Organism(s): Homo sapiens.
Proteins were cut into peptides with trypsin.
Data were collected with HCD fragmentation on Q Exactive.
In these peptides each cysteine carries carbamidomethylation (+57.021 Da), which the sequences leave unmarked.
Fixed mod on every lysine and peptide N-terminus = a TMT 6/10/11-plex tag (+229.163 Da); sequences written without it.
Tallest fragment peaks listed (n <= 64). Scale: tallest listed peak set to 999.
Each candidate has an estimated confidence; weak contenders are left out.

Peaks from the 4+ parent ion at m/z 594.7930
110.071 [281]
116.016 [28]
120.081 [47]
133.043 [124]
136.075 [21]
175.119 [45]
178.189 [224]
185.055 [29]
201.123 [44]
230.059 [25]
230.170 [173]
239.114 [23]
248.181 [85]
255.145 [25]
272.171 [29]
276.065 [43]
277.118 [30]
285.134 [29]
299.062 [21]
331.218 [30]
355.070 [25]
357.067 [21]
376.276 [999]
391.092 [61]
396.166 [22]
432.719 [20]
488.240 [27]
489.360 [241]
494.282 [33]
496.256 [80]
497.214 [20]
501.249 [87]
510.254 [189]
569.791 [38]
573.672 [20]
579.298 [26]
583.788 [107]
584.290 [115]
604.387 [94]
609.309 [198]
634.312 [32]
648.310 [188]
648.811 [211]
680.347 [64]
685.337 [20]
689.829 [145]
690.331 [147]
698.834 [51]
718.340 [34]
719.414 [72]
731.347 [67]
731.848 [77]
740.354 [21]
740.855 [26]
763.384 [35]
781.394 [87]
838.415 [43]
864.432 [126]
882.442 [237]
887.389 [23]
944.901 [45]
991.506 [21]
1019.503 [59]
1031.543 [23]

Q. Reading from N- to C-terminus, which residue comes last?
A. K, that is, lysine.

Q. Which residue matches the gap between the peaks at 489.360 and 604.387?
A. The gap comes to 115.027. The residue that fits is aspartate (D), residue mass 115.027.

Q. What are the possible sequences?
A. TYDATTHFETTCDDIK
ID confidence: very strong, 99%

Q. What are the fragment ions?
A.
m/z 110.071: immonium H
m/z 120.081: immonium F
m/z 133.043: immonium C(cam)
m/z 136.075: immonium Y
m/z 230.170: intact tag
m/z 239.114: internal-TH
m/z 276.065: internal-CD
m/z 277.118: internal-FE
m/z 285.134: internal-HF
m/z 331.218: b1
m/z 376.276: y1
m/z 391.092: internal-CDD
m/z 489.360: y2
m/z 494.282: b2
m/z 501.249: b7-H2O++
m/z 510.254: b7++
m/z 583.788: b8++
m/z 584.290: b8++ M+1
m/z 604.387: y3
m/z 609.309: b3
m/z 648.310: b9++
m/z 648.811: b9++ M+1
m/z 680.347: b4
m/z 689.829: b10-H2O++
m/z 690.331: b10-H2O++ M+1
m/z 698.834: b10++
m/z 719.414: y4
m/z 740.354: b11-H2O++
m/z 740.855: b11-H2O++ M+1
m/z 763.384: b5-H2O
m/z 781.394: b5
m/z 864.432: b6-H2O
m/z 882.442: b6
m/z 991.506: a7
m/z 1019.503: b7

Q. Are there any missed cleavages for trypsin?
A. No missed sites.